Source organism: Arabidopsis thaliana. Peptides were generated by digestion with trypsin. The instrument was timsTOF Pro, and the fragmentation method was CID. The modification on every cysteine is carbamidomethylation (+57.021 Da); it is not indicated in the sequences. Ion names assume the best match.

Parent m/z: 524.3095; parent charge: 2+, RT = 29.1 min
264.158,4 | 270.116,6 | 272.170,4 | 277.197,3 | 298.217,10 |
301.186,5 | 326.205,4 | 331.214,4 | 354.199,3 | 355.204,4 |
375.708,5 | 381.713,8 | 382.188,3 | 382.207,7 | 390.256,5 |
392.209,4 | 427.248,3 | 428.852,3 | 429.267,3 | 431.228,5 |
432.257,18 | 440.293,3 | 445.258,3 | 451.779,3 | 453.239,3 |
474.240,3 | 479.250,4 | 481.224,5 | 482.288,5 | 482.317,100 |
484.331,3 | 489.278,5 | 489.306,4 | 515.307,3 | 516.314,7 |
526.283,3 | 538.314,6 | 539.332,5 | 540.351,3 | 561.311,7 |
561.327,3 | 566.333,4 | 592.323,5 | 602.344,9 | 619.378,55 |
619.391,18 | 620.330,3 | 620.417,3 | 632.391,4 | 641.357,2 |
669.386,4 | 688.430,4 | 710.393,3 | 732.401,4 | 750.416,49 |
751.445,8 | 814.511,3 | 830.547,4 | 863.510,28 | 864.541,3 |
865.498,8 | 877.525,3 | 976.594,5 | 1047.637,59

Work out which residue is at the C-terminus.
That is arginine (R).

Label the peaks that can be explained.
482.32 y4
619.38 y5
750.42 y6
375.71 y6(2+)
863.51 y7
432.26 y7(2+)
976.59 y8
298.22 b3
602.34 y5-NH3
515.31 p-H2O(2+)
479.25 int(IMHP)

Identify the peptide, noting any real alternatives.
AIIMHPLPR (99%)

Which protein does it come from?
Aspartate carbamoyltransferase, chloroplastic (PYRB, P49077), residues 344 to 352 (other genes whose proteins hold it: 2).